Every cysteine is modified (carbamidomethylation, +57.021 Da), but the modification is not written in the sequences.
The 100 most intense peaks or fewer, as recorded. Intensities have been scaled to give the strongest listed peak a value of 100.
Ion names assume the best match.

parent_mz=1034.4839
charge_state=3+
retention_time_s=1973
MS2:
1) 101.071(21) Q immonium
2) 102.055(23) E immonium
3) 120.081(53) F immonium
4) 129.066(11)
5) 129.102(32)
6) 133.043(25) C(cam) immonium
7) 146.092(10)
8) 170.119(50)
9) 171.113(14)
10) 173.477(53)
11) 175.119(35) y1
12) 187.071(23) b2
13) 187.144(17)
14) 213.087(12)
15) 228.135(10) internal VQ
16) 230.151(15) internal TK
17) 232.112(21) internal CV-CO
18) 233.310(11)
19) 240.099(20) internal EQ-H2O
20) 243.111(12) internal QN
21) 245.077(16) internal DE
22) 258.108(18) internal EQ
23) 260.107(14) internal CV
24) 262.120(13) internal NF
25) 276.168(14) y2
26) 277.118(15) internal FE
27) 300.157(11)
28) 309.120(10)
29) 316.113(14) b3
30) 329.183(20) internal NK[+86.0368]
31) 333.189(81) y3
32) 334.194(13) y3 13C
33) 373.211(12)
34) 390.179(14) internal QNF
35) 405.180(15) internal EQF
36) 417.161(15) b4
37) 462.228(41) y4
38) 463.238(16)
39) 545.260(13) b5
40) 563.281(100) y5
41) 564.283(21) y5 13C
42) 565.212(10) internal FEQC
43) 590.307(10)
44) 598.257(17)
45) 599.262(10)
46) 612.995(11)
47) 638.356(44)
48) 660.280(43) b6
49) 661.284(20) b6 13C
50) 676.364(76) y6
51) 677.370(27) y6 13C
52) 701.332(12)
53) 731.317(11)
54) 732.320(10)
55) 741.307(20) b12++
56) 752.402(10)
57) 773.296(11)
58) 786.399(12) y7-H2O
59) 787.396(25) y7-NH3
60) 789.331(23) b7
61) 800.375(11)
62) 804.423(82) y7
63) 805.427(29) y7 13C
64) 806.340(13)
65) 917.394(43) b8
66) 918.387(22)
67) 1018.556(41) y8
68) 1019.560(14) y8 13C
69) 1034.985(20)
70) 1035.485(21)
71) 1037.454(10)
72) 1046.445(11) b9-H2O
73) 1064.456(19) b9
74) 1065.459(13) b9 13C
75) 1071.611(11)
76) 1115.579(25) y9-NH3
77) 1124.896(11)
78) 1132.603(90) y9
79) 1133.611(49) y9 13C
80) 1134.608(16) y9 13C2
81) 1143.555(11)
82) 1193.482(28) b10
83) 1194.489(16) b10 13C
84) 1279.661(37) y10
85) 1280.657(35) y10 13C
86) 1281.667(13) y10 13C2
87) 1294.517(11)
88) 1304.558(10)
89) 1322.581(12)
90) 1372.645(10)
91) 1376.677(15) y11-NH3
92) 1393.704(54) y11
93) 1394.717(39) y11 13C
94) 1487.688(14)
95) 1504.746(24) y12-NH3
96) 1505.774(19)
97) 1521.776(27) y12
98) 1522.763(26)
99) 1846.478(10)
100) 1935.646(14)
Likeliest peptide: ADETKDEQFEQCVQNFNK[+86.0368]QLTEGTR
Assignment confidence: 0.90
Error: +8.2 ppm
Matched intensity: 72%
Organism: Mus musculus
Neutral mass: 3100.430 Da
Order taken from the database: A1-D2, Q11-C12

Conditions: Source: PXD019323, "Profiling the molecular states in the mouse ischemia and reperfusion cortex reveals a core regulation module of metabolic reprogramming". organism=Mus musculus. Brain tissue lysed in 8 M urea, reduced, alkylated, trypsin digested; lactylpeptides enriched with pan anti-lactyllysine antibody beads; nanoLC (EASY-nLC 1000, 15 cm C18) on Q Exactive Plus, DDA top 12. Digested with trypsin. Measured on Q Exactive Plus (HCD).